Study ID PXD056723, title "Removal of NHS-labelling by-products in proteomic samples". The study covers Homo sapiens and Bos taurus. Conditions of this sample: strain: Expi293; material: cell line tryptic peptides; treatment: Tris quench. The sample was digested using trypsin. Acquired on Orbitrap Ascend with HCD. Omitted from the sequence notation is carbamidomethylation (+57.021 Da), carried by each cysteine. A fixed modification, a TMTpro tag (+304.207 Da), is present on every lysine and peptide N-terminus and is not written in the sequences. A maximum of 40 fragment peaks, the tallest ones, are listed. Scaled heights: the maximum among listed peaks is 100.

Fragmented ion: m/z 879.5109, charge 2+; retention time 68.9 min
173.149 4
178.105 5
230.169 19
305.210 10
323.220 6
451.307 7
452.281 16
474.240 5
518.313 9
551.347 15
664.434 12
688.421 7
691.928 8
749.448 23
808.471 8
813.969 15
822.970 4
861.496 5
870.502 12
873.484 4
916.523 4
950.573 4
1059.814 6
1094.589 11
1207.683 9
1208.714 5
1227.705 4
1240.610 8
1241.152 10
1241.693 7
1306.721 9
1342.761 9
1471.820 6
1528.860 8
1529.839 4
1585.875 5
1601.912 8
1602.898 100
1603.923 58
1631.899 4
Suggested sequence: FVLSQAKDEL (firm, 99%)
Elemental formula: C68[13C]14H134N14[15N]4O23
Monoisotopic mass: 1757.0220 Da
Error: -8.4 ppm
Cleavages seen: 7 of 9
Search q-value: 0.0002
Source protein: Thioredoxin domain-containing protein 5 (TXNDC5, Q8NBS9)
Species: Homo sapiens
Order taken from the database: S4-A6
Matched peaks:
452.281 → b1
551.347 → b2
664.434 → b3
691.928 → b7^2+
749.448 → b8^2+
808.471 → y4
813.969 → b9^2+
861.496 → y5-H2O
870.502 → precursor-H2O^2+
1094.589 → y7
1207.683 → y8